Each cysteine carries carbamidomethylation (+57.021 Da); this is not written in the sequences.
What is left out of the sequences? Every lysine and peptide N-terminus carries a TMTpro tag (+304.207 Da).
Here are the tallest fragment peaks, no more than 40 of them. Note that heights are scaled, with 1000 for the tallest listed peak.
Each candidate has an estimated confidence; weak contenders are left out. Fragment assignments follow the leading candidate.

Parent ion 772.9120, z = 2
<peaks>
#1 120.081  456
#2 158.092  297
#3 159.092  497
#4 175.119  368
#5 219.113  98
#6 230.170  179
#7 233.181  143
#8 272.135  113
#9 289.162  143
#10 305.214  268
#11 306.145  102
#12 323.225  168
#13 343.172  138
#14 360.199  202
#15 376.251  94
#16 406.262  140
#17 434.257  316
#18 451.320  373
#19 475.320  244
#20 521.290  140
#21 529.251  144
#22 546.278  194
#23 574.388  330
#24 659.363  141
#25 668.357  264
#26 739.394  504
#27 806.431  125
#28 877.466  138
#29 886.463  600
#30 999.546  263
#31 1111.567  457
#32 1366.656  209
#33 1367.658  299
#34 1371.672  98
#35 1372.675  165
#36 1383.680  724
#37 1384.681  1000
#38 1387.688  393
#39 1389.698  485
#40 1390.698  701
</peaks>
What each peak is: F immonium at 120.081 | y1-17 at 158.092 | W immonium at 159.092 | y1 at 175.119 | int(FA) at 219.113 | y3-17 at 272.135 | y3 at 289.162 | whole tag at 305.214 | int(SFA) at 306.145 | y4-17 at 343.172 | y4 at 360.199 | a1 at 406.262 | b1 at 434.257 | b2 at 521.290 | y5-17 at 529.251 | y5 at 546.278 | y6 at 659.363 | b3 at 668.357 | b4 at 739.394 | y7 at 806.431 | y8 at 877.466 | b5 at 886.463 | b6 at 999.546 | y10 at 1111.567
Interpretation: ESFAFLWAGGR
Confidence: confident
Other candidates: none found
Modified residues: only the fixed ones
Elemental formula: C67[13C]7H106N16[15N]2O18
Intensity explained: 52%
Bonds covered: 9 of 10
Measured neutral mass: 1543.809 Da
Residues the ladder does not order: none

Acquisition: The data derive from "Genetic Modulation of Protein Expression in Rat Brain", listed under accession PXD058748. Taxonomy: Rattus norvegicus. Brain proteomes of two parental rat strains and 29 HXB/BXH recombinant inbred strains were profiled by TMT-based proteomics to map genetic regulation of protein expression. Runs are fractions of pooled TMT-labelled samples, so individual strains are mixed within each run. The sample: material: whole brain. Proteins were proteolysed with trypsin. How were the spectra acquired? On Orbitrap Fusion, using HCD.